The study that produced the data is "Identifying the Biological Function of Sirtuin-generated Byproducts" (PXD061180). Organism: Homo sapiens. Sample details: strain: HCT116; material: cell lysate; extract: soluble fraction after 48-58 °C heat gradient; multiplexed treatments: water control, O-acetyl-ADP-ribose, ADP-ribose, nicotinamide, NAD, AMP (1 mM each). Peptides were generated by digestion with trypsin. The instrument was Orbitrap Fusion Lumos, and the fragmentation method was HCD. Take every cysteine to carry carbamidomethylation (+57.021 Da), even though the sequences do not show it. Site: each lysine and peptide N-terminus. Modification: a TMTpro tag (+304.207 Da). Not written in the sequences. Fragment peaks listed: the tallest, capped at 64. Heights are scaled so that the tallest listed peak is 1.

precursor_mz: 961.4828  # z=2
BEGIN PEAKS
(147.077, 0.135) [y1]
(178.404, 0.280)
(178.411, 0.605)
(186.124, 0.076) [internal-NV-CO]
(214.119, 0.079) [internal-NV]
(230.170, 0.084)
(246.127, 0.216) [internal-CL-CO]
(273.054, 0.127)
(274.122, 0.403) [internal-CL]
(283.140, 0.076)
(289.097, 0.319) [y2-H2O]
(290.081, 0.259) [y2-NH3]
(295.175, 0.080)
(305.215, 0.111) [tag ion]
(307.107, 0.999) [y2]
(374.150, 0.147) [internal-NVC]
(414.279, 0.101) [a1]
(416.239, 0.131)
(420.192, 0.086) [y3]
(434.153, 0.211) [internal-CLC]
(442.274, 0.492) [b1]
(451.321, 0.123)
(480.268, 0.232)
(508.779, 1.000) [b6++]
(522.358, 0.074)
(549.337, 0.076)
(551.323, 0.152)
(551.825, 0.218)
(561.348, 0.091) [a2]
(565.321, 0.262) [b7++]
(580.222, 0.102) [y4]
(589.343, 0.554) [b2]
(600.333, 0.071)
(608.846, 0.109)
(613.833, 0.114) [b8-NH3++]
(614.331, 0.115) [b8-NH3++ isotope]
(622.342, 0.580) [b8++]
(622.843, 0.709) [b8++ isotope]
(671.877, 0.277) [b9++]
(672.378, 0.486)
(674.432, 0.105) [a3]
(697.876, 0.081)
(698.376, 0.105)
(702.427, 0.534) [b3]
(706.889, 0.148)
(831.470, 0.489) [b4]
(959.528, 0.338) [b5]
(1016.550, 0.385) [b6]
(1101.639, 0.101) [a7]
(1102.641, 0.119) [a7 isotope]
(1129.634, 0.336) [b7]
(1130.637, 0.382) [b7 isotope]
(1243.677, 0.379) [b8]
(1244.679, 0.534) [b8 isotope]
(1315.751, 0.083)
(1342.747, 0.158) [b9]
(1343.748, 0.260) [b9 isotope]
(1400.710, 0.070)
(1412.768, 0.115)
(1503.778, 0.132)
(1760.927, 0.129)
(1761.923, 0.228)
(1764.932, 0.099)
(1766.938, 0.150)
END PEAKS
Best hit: HFIEQGINVCLCQ
Reliability: firm, 99%
Mods: only the fixed ones
Formula: C77[13C]7H133N21[15N]2O24S2
Monoisotopic mass: 1920.9511 Da
Precursor error: -0.0 ppm
Intensity explained: 73%
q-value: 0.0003
Protein match: Aspartate aminotransferase, mitochondrial (GOT2, P00505)
Location: 263-275
Taxon: Homo sapiens
Specificity: one end was not made by the enzyme
Order not fixed by the main ion series: none